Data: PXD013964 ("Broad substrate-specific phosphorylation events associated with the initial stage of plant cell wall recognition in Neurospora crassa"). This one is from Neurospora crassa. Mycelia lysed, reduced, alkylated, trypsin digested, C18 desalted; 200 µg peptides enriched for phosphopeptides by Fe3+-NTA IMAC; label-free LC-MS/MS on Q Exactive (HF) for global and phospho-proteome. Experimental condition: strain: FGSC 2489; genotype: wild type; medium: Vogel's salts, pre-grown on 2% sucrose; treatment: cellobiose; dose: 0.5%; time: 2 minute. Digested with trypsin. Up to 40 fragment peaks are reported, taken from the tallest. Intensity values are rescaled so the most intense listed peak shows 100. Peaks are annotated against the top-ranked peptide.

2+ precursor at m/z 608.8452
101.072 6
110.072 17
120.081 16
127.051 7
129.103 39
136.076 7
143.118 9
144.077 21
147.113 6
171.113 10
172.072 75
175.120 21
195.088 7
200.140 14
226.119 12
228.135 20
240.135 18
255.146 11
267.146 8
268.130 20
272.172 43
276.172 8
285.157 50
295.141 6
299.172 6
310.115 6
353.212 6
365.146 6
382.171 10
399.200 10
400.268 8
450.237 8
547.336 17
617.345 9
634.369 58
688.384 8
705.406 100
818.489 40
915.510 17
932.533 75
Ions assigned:
- y1 +R, 175.120
- y2 +P, 272.172
- y3 +K, 400.268
- y4 +F, 547.336
- y5 +S, 634.369
- y6 +A, 705.406
- y7 +L, 818.489
- y8 +N, 932.533
- b2 +NG, 172.072
- b3 +L, 285.157
- b4 +N, 399.200
- y2-NH3, 255.146
- y5-NH3, 617.345
- y6-NH3, 688.384
- y8-NH3, 915.510
- b3-H2O, 267.146
- b3-NH3, 268.130
- b4-NH3, 382.171
- a2, 144.077
- internal GL-CO, 143.118
- internal GL, 171.113
- internal LN-CO, 200.140
- internal LN, 228.135
- internal FK, 276.172
- internal NLA, 299.172
- imm. F, 120.081
Proposed sequence: NGLNLASFKPR 99%
Mods: none; Chemical formula: C54H89N17O15; Theoretical neutral mass: 1215.6724 Da; Precursor mass error: +2.8 ppm; Backbone bonds with an ion: 9 of 10; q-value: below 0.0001; Source protein: Amino acid permease NAAP1 (pmg, Q1K4N1); Location: 105-115; Neutral mass: 1215.676 Da